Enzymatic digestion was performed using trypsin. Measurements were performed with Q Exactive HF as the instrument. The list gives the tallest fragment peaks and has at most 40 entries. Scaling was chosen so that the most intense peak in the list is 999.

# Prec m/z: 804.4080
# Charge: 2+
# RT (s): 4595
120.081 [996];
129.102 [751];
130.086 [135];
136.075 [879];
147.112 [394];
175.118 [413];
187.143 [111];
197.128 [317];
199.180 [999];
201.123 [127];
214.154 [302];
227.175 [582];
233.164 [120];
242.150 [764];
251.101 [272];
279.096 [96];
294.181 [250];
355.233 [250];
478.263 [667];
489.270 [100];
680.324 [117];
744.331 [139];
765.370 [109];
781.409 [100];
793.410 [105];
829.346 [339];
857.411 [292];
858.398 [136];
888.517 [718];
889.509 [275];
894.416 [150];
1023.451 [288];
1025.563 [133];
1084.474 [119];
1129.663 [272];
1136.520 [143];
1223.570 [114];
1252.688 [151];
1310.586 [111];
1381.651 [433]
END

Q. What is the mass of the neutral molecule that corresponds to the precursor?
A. Neutral mass = 2 × (m/z − 1.00728) = 1606.801 Da.

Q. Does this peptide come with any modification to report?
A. None to report.

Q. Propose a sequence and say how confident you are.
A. LIASSIEEFENEVK (highly likely, 90%)

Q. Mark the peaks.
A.
147.112,y1
489.270,y4
765.370,y6
894.416,y7
1023.451,y8
1136.520,y9
1223.570,y10
1310.586,y11
1381.651,y12
227.175,b2
129.102,y1-H2O
130.086,y1-NH3
199.180,a2
120.081,immonium F

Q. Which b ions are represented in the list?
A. b2.